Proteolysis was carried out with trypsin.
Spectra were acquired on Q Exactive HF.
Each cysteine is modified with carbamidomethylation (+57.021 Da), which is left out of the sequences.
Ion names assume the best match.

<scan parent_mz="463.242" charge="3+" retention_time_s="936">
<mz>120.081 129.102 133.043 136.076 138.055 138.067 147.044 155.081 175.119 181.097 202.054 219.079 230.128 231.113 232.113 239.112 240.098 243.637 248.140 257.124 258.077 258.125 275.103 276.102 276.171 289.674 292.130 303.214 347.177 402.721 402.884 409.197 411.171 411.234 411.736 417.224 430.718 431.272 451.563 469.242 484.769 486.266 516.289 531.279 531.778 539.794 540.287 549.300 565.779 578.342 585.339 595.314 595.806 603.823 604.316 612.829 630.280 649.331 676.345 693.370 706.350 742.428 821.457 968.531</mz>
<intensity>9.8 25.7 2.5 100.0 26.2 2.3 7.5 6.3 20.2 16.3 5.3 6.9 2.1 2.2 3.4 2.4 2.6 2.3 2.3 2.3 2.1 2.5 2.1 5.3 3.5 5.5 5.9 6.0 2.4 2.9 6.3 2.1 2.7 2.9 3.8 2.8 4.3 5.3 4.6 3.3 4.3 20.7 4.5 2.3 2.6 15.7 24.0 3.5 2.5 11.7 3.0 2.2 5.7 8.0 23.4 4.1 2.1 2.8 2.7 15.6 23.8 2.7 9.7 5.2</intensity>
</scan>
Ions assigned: y1 at 175.119, y2 at 303.214, y3 at 431.272, y4 at 578.342, y4^2+ at 289.674, y5 at 693.370, y6 at 821.457, y6^2+ at 411.234, y7 at 968.531, y7^2+ at 484.769, y9^2+ at 612.829, b2 at 292.130, y5-NH3 at 676.345, y6-NH3^2+ at 402.721, y8-H2O^2+ at 539.794, y8-NH3^2+ at 540.287, y9-H2O^2+ at 603.823, y9-NH3^2+ at 604.316, b2-NH3 at 275.103, int. QQ at 257.124, int. FK at 276.171, immonium F at 120.081, immonium Y at 136.076
Possible identities:
1) YQQFKDFQKR, very strong
Modified residues: none
Share of listed intensity explained: 55%
Measured neutral mass: 1386.704 Da
Stretches of unproven order: none